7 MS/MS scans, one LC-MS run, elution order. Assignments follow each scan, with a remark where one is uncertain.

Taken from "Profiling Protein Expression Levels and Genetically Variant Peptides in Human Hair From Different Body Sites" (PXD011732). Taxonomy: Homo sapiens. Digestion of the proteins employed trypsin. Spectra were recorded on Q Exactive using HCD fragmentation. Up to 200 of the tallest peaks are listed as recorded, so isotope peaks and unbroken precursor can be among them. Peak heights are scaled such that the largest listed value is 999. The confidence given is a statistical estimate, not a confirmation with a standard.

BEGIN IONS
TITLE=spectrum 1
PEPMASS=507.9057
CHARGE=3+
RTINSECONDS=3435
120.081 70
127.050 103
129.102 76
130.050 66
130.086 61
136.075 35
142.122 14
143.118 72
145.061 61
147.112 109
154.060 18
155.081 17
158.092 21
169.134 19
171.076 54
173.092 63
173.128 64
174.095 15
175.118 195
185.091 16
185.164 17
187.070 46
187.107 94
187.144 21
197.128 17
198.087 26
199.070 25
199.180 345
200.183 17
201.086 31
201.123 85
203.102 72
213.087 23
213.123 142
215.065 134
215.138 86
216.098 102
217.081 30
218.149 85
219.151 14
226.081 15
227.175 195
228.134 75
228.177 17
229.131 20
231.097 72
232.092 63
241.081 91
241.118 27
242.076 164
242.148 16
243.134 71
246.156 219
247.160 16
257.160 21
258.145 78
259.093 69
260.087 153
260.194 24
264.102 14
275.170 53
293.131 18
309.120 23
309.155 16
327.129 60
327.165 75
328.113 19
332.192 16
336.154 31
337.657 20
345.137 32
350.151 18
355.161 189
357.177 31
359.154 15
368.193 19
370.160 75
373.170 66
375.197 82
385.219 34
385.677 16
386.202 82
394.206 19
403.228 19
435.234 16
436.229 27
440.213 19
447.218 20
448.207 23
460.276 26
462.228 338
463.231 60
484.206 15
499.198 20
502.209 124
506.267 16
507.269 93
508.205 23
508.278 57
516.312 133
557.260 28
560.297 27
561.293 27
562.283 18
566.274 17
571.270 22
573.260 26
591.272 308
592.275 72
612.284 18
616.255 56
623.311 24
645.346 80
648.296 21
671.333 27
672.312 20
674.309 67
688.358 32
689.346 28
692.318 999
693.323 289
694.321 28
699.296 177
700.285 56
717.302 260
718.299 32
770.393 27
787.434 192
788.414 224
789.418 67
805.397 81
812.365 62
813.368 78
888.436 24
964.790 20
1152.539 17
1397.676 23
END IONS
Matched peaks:
a1	145.061
y1-NH3	158.092
internal EA-CO	173.092
internal SL-CO	173.128
internal EA-CO M+1	174.095
y1	175.118
internal TL-CO	187.144
internal TL-H2O	197.128
internal NT-H2O	198.087
internal ES-H2O	199.070
internal EA	201.086
internal SL	201.123
internal TE-CO	203.102
internal TE-H2O	213.087
internal TL	215.138
internal NT	216.098
internal ES	217.081
y2-NH3	229.131
internal TE	231.097
a2	232.092
b2-H2O	242.076
internal LE	243.134
y2	246.156
y2 M+1	247.160
b2	260.087
internal ENT-H2O	327.129
y6-H2O²⁺	337.657
internal ENT	345.137
b3-H2O	355.161
internal LEN	357.177
b3	373.170
y3	375.197
y4	462.228
y4 M+1	463.231
b4-H2O	484.206
b4	502.209
y5-H2O	573.260
y5	591.272
y5 M+1	592.275
b5	616.255
y6-H2O	674.309
y6	692.318
y6 M+1	693.323
y6 M+2	694.321
b6-H2O	699.296
b6	717.302
y7	805.397
y8-H2O	888.436
Peptide: (cam)-DSLENTLTESEAR
Confidence: medium, 70%

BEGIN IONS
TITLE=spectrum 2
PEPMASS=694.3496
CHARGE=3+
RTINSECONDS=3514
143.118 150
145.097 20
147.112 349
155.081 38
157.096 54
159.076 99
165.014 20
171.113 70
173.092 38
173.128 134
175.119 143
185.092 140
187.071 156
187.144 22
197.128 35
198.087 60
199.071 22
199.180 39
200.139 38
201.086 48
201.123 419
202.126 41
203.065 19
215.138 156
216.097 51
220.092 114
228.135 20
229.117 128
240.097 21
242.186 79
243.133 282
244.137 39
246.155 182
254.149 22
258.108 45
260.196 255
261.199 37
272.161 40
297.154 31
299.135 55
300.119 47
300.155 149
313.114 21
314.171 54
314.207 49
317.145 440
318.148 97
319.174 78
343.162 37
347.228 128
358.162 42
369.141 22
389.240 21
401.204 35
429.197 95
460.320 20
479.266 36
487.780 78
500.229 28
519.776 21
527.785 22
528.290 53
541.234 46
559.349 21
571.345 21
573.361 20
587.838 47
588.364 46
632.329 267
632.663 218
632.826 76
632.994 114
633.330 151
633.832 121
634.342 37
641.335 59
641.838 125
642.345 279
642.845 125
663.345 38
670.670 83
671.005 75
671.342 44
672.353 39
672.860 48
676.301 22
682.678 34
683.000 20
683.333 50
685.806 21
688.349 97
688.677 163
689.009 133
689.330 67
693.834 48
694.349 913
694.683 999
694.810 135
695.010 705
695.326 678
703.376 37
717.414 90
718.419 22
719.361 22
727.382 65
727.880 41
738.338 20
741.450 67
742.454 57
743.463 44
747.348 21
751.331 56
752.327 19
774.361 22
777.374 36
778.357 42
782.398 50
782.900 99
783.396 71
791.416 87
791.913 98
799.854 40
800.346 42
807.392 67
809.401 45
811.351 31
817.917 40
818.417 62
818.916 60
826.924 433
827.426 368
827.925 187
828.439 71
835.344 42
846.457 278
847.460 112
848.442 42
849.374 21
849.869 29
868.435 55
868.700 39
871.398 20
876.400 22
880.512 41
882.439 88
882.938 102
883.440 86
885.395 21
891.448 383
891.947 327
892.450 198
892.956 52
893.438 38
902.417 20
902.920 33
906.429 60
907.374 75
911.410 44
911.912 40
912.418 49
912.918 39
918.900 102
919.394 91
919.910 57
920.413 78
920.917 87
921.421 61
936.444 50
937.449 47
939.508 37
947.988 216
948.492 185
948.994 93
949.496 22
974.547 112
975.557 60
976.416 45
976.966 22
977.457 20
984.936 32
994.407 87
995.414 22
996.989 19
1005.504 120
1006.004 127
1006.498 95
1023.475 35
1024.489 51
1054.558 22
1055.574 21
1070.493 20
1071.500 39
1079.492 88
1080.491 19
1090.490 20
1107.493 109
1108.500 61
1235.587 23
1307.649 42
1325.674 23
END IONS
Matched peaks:
y1	147.112
a2	159.076
internal EA-CO	173.092
internal SL-CO	173.128
b2	187.071
internal EA	201.086
internal SL	201.123
internal SL M+1	202.126
internal LE-CO	215.138
internal DL	229.117
internal EQ-H2O	240.097
y2-H2O	242.186
internal LE	243.133
internal LE M+1	244.137
internal EQ	258.108
y2	260.196
y2 M+1	261.199
a3	272.161
b3	300.155
internal LEA	314.171
internal LSL	314.207
y3	347.228
internal DLE	358.162
a4	401.204
b4	429.197
y8-NH3²⁺	479.266
y8²⁺	487.780
b5	500.229
y5-NH3	571.345
y10²⁺	587.838
y5	588.364
y16³⁺	632.329
y16³⁺ M+1	632.663
y16³⁺ M+2	632.994
y16³⁺ M+3	633.330
y11²⁺	663.345
y17³⁺	670.670
y17³⁺ M+1	671.005
y17³⁺ M+2	671.342
prec-H2O³⁺	688.349
prec-NH3³⁺	688.677
prec-NH3³⁺ M+1	689.009
prec³⁺	694.349
prec³⁺ M+1	694.683
y6	717.414
y6 M+1	718.419
y12²⁺	727.382
y12²⁺ M+1	727.880
b7-H2O	738.338
b13²⁺	747.348
y13-H2O²⁺	782.398
y13-NH3²⁺	782.900
y13-NH3²⁺ M+1	783.396
y13²⁺	791.416
y13²⁺ M+1	791.913
y14-H2O²⁺	817.917
y14-NH3²⁺	818.417
y14-NH3²⁺ M+1	818.916
y14²⁺	826.924
y14²⁺ M+1	827.426
y14²⁺ M+2	827.925
y7	846.457
y7 M+1	847.460
y15-H2O²⁺	882.439
y15-H2O²⁺ M+1	882.938
y15-H2O²⁺ M+2	883.440
y15²⁺	891.448
y15²⁺ M+1	891.947
y15²⁺ M+2	892.450
y15²⁺ M+3	892.956
b16-H2O²⁺	902.417
b16-NH3²⁺	902.920
b8	907.374
y16²⁺	947.988
y16²⁺ M+1	948.492
y16²⁺ M+2	948.994
y16²⁺ M+3	949.496
y8	974.547
y8 M+1	975.557
b9	994.407
b9 M+1	995.414
y17-NH3²⁺	996.989
y17²⁺	1005.504
y17²⁺ M+1	1006.004
y17²⁺ M+2	1006.498
a10	1079.492
a10 M+1	1080.491
b10	1107.493
b10 M+1	1108.500
b11	1235.587
Peptide: ADLEAQQESLKEEQLSLK with a sodium ion in place of a proton (+21.982 Da) (unlocalised)
Confidence: fairly high, 90%

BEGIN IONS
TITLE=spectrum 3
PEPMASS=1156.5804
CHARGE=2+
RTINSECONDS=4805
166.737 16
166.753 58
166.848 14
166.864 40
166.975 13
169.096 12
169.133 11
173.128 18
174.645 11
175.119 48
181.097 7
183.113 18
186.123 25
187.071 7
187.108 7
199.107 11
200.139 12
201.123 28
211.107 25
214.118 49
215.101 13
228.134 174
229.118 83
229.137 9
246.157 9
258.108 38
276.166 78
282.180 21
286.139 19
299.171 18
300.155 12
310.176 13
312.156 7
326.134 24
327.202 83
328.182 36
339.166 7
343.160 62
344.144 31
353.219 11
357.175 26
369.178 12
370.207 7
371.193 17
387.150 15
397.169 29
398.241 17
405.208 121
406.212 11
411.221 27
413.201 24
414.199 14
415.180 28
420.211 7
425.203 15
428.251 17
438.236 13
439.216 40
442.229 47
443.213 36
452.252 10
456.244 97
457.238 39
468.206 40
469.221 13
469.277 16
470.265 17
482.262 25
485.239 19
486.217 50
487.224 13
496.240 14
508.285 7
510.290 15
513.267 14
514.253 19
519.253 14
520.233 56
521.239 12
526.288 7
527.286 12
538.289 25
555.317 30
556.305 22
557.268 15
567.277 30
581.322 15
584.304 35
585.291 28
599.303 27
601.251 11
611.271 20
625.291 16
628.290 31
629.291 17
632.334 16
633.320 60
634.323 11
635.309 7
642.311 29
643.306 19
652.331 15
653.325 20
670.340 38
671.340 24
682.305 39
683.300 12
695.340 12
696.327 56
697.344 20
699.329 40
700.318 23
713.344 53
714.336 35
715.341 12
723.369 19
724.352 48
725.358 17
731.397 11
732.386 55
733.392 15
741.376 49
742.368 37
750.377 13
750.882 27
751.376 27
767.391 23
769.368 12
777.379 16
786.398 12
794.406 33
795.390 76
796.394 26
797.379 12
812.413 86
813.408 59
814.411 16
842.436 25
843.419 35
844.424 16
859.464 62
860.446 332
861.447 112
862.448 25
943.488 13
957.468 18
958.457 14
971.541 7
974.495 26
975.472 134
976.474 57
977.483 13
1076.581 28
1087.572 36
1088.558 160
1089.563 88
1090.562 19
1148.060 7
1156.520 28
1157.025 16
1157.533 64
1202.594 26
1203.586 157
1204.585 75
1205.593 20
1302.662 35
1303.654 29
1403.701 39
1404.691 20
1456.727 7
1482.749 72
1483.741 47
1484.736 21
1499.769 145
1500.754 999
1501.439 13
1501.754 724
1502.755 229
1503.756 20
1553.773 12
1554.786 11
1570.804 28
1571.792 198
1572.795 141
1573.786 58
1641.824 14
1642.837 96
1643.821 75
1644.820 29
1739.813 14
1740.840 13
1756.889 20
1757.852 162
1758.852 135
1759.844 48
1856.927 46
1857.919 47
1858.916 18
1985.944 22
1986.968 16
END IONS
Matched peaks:
internal AP	169.096
internal TV-CO	173.128
y1	175.119
internal PT-H2O	181.097
internal TV-H2O	183.113
internal NV-CO	186.123
internal DA	187.071
internal VD-CO	187.108
internal PT	199.107
a2	200.139
internal TV	201.123
b2-NH3	211.107
internal NV	214.118
internal VD	215.101
b2	228.134
internal VE	229.118
b2 M+1	229.137
internal DAA	258.108
y2	276.166
internal VDA	286.139
b3-NH3	310.176
internal EVD-H2O	326.134
b3	327.202
internal NVE	343.160
internal EVD	344.144
internal LN(deam)Q	357.175
y3	405.208
y3 M+1	406.212
internal PTVD	413.201
internal EVDA	415.180
a4	428.251
b4-H2O	438.236
b4-NH3	439.216
internal NVEV	442.229
internal VEVD	443.213
b4	456.244
y4	520.233
y4 M+1	521.239
internal PTVDL	526.288
b5-NH3	538.289
b5	555.317
y5	633.320
y5 M+1	634.323
b6-H2O	652.331
b6	670.340
b6 M+1	671.340
b7-H2O	723.369
b7-NH3	724.352
b7-NH3 M+1	725.358
y6	732.386
y6 M+1	733.392
b7	741.376
y13-NH3²⁺	742.368
y13²⁺	750.882
y14²⁺	786.398
b8-H2O	794.406
b8-NH3	795.390
b8-NH3 M+1	796.394
b8	812.413
y7-H2O	842.436
y7-NH3	843.419
y7-NH3 M+1	844.424
y7	860.446
y7 M+1	861.447
y7 M+2	862.448
y8-H2O	957.468
y8	975.472
y8 M+1	976.474
y8 M+2	977.483
y9	1088.558
y9 M+1	1089.563
y9 M+2	1090.562
prec-NH3²⁺	1148.060
y10	1203.586
y10 M+1	1204.585
y10 M+2	1205.593
y11	1302.662
y12	1403.701
y13-H2O	1482.749
y13-H2O M+1	1483.741
y13-H2O M+2	1484.736
y13	1500.754
y13 M+1	1501.754
y13 M+2	1502.755
y13 M+3	1503.756
y14-H2O	1553.773
y14-H2O M+1	1554.786
y14	1571.792
y14 M+1	1572.795
y14 M+2	1573.786
y15	1642.837
y16-NH3	1740.840
y16	1757.852
y16 M+1	1758.852
y16 M+2	1759.844
y17	1856.927
y17 M+1	1857.919
y17 M+2	1858.916
y18	1985.944
Peptide: LNVEVDAAPTVDLN(deam)QVLN(deam)ETR
Confidence: high, 98%
Theoretical neutral mass: 2311.1543 Da
Precursor error: -3.5 ppm
Protein: Keratin, type I cuticular Ha3-I (KRT33A, O76009)

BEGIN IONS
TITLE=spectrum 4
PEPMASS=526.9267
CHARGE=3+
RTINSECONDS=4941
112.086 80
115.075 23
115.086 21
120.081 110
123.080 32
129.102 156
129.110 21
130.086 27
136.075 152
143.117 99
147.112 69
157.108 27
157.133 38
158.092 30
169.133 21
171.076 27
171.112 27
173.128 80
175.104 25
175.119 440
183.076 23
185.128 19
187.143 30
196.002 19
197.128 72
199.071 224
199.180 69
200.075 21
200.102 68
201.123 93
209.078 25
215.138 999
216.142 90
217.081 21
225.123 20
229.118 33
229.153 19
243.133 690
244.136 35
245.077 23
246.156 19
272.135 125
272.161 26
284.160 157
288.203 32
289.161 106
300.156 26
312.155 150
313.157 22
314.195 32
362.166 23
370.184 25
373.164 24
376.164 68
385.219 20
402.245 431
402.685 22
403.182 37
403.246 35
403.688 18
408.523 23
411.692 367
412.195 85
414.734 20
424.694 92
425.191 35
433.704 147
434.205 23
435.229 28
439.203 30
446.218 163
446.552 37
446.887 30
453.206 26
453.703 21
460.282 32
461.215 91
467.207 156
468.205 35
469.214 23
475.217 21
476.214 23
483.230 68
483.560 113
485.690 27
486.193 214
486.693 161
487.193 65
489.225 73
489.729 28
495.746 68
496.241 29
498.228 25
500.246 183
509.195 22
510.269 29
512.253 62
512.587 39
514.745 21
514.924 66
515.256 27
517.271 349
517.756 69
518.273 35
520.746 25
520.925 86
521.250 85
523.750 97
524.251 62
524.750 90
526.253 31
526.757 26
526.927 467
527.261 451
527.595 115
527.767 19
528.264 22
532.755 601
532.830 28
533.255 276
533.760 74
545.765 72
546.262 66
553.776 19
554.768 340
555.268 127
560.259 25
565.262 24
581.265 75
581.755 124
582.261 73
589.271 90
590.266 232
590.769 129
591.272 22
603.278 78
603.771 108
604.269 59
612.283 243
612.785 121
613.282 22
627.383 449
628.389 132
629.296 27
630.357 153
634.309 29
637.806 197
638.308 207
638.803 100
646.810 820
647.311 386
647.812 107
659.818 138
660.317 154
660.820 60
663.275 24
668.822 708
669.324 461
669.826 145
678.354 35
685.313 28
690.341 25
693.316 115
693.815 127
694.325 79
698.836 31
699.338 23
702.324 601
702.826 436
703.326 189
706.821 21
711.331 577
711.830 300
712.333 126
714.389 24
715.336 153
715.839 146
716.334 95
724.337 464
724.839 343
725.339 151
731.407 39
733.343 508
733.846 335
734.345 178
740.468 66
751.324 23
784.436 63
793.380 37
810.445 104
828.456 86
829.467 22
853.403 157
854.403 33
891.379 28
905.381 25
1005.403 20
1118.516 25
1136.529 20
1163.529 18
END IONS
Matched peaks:
Imm-R-NH3	112.086
y1-H2O	157.108
y1-NH3	158.092
y1	175.119
internal LD-CO	201.123
a2	215.138
a2 M+1	216.142
b2-H2O	225.123
internal LD	229.118
b2	243.133
b2 M+1	244.136
y2-NH3	272.135
y2	289.161
y3-NH3	385.219
y3	402.245
y3 M+1	403.246
y10³⁺	408.523
y7²⁺	414.734
y11³⁺	446.218
y11³⁺ M+1	446.552
y11³⁺ M+2	446.887
y8-H2O²⁺	489.225
y8-H2O²⁺ M+1	489.729
y8²⁺	498.228
y4-NH3	500.246
internal LDIE(ca)	509.195
y4	517.271
y4 M+1	518.273
prec-H2O³⁺	520.925
prec-NH3³⁺	521.250
prec³⁺	526.927
prec³⁺ M+1	527.261
prec³⁺ M+2	527.595
y9-H2O²⁺	545.765
y9-H2O²⁺ M+1	546.262
y9²⁺	554.768
y9²⁺ M+1	555.268
y10-H2O²⁺	603.278
y10-NH3²⁺	603.771
y10-NH3²⁺ M+1	604.269
y10²⁺	612.283
y10²⁺ M+1	612.785
y10²⁺ M+2	613.282
y5	630.357
y11-H2O²⁺	659.818
y11-NH3²⁺	660.317
y11-NH3²⁺ M+1	660.820
y11²⁺	668.822
y11²⁺ M+1	669.324
y11²⁺ M+2	669.826
y12-H2O²⁺	724.337
y12-H2O²⁺ M+1	724.839
y12-H2O²⁺ M+2	725.339
y6	731.407
y12²⁺	733.343
y12²⁺ M+1	733.846
y12²⁺ M+2	734.345
b6	751.324
y7-H2O	810.445
y7	828.456
Peptide: IELDIEPTIDLNR plus a calcium ion in place of two protons (+37.947 Da), site not determined
Confidence: fairly high, 90%

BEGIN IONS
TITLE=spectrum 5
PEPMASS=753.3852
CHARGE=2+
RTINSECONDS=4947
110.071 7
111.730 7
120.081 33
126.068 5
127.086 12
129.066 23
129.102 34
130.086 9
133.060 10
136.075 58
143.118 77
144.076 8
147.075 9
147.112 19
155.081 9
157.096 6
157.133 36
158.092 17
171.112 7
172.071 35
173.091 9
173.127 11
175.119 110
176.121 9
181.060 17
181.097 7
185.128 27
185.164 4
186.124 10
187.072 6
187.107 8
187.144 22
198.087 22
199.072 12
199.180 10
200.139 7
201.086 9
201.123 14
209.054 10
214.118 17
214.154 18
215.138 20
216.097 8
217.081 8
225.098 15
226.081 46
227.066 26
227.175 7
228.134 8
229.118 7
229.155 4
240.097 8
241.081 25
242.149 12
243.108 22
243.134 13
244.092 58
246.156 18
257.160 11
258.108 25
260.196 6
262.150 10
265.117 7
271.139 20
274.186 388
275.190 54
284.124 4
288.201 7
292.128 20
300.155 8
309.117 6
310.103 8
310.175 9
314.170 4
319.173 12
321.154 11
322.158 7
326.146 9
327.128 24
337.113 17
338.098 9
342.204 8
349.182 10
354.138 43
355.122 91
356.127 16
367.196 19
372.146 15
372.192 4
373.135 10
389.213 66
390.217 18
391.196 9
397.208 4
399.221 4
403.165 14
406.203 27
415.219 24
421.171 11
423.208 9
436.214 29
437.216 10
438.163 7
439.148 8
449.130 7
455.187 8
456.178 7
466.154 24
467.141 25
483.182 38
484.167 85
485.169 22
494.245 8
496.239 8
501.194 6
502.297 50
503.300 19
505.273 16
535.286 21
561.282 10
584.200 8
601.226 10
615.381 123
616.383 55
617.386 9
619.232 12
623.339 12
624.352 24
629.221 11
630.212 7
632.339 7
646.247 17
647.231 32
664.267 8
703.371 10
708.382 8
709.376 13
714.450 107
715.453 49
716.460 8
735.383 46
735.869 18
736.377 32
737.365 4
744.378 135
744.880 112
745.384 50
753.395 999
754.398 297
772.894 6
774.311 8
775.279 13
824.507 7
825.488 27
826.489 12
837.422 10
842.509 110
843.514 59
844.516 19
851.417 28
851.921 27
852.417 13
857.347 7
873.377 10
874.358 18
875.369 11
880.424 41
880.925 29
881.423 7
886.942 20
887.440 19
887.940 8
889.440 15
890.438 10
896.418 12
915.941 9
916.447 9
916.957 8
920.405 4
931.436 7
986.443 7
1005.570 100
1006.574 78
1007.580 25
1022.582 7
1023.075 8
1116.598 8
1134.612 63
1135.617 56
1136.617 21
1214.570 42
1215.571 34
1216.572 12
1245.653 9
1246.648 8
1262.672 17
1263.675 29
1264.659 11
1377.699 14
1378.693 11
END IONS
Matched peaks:
Imm-Y	136.075
y1-NH3	158.092
y1	175.119
y1 M+1	176.121
internal LL-CO	199.180
internal QV-CO	200.139
internal LD-CO	201.123
a2	216.097
b2-H2O	226.081
b2-NH3	227.066
internal LL	227.175
internal QV	228.134
internal LD	229.118
internal QE-H2O	240.097
b2	244.092
y2-NH3	257.160
internal QE	258.108
y2	274.186
y2 M+1	275.190
internal YQ	292.128
internal LLD	342.204
b3-H2O	354.138
b3-NH3	355.122
b3-NH3 M+1	356.127
b3	372.146
internal N(deam)QE	373.135
y3	389.213
y3 M+1	390.217
internal YQV	391.196
internal QEY	421.171
b4-H2O	483.182
b4-NH3	484.167
b4-NH3 M+1	485.169
b4	501.194
y4	502.297
y4 M+1	503.300
y5	615.381
y5 M+1	616.383
y5 M+2	617.386
b5-H2O	646.247
b5-NH3	647.231
y6	714.450
y6 M+1	715.453
y6 M+2	716.460
prec-H2O²⁺	744.378
prec-H2O²⁺ M+1	744.880
prec-H2O²⁺ M+2	745.384
y7-NH3	825.488
y7-NH3 M+1	826.489
y7	842.509
y7 M+1	843.514
y7 M+2	844.516
b7-H2O	873.377
b7-NH3	874.358
b7-NH3 M+1	875.369
y8	1005.570
y8 M+1	1006.574
y8 M+2	1007.580
y9-H2O	1116.598
y9	1134.612
y9 M+1	1135.617
y9 M+2	1136.617
b10-H2O	1214.570
b10-H2O M+1	1215.571
b10-H2O M+2	1216.572
y10-NH3	1245.653
y10-NH3 M+1	1246.648
y10	1262.672
y11	1377.699
y11 M+1	1378.693
Peptide: QN(deam)QEYQVLLDVR
Confidence: fairly high, 95%
Theoretical neutral mass: 1504.7522 Da
Precursor error: +2.4 ppm

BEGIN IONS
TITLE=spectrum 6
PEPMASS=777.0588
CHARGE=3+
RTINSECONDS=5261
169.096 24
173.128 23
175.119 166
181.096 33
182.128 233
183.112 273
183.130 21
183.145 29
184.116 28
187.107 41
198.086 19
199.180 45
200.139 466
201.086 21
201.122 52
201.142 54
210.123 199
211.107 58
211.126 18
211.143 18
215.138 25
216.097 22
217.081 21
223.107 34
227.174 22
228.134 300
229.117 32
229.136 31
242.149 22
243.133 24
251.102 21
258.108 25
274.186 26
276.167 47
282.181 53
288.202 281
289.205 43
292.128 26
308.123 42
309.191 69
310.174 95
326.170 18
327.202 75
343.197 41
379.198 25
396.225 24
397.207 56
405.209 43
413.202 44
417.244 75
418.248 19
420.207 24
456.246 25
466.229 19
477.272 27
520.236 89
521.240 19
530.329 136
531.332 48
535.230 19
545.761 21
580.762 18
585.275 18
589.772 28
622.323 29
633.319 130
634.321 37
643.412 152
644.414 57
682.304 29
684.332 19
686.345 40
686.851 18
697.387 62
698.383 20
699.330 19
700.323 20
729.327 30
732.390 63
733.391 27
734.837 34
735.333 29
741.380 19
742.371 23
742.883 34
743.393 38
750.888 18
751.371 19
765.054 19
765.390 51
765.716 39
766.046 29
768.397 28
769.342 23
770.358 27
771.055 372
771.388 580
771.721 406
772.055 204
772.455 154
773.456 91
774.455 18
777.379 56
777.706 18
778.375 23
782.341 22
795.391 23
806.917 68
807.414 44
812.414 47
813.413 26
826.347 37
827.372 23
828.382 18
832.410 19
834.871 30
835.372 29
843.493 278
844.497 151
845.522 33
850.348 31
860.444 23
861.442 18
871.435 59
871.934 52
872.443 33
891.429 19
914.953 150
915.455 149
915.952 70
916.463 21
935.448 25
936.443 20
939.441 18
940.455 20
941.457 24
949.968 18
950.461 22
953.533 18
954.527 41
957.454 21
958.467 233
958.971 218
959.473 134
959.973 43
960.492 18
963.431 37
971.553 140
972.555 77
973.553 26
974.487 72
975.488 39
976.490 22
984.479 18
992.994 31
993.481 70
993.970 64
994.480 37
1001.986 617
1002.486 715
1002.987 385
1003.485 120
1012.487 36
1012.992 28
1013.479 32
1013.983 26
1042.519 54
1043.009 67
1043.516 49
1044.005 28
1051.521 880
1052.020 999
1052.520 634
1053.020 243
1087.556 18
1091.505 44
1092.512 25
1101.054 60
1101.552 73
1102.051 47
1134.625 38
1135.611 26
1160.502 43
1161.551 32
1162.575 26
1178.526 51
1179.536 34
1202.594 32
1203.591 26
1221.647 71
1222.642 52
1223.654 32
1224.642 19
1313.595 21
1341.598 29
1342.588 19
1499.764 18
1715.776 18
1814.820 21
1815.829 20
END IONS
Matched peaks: no assignments
Peptide: not identified

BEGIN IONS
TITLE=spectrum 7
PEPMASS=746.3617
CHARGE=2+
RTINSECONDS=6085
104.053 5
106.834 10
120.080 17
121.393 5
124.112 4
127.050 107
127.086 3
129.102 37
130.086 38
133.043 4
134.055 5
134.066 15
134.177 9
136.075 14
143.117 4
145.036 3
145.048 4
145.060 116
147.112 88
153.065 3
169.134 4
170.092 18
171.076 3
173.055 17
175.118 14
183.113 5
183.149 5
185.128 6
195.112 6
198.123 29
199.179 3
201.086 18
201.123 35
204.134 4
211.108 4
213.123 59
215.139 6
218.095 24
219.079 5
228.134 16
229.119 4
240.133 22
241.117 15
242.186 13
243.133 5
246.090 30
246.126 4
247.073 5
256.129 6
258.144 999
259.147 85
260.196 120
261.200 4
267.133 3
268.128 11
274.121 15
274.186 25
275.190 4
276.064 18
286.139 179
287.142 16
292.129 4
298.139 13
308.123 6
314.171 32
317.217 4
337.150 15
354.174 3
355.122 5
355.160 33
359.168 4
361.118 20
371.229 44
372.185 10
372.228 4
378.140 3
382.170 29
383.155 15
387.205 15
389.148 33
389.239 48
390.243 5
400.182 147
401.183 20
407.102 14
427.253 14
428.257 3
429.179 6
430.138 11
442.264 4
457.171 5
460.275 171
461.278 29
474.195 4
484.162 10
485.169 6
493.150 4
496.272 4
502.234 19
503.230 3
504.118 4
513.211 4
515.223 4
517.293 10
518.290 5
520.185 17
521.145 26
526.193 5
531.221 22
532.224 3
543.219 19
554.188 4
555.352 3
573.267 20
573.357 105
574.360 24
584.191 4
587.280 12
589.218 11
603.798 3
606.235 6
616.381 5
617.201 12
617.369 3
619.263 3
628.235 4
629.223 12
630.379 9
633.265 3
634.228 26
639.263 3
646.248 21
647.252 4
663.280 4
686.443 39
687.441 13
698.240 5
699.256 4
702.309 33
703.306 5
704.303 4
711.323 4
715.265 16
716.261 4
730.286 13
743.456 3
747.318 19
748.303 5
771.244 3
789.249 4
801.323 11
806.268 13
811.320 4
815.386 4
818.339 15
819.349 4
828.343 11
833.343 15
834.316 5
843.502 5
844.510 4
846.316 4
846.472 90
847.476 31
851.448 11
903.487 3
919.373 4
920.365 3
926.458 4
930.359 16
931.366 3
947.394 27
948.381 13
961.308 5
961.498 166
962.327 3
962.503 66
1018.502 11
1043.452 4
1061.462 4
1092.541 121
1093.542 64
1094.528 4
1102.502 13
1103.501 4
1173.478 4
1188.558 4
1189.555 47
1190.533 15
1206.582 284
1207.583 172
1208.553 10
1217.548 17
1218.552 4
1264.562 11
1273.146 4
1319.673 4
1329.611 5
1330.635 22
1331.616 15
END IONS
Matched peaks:
Imm-M	104.053
y1-H2O	129.102
y1-NH3	130.086
Imm-C(cam)	133.043
a1	145.060
y1	147.112
internal IA	185.128
internal AE	201.086
internal EI-CO	215.139
internal NM-CO	218.095
internal MD-CO	219.079
internal LN	228.134
y2-H2O	242.186
internal EI	243.133
internal NM	246.090
internal C(cam)I-CO	246.126
internal MD	247.073
a2	258.144
a2 M+1	259.147
y2	260.196
y2 M+1	261.200
b2-H2O	268.128
internal C(cam)I	274.121
internal DC(cam)	276.064
b2	286.139
b2 M+1	287.142
internal IAE	314.171
internal NMD	361.118
y3-H2O	371.229
a3	372.185
y3-H2O M+1	372.228
b3-H2O	382.170
b3-NH3	383.155
internal C(cam)II	387.205
internal DC(cam)I	389.148
y3	389.239
y3 M+1	390.243
b3	400.182
b3 M+1	401.183
internal MDC(cam)	407.102
internal IIAE	427.253
internal IIAE M+1	428.257
y4-H2O	442.264
y4	460.275
y4 M+1	461.278
internal DC(cam)II	502.234
a4	503.230
b4-H2O	513.211
internal MDC(cam)I	520.185
internal NMDC(cam)	521.145
b4	531.221
b4 M+1	532.224
y5-H2O	555.352
y5	573.357
y5 M+1	574.360
y10²⁺	603.798
b5-H2O	628.235
b5-NH3	629.223
b5	646.248
b5 M+1	647.252
y6	686.443
y6 M+1	687.441
b6-NH3	789.249
y7	846.472
y7 M+1	847.476
y8	961.498
y8 M+1	962.503
y9	1092.541
y9 M+1	1093.542
y10-NH3	1189.555
y10	1206.582
y10 M+1	1207.583
y11	1319.673
Peptide: D(cam)LNMDC(cam)IIAEIK
Confidence: low, 50%
Other possibilities: (cam)-DLNMDC(cam)IIAEIK [low, 40%]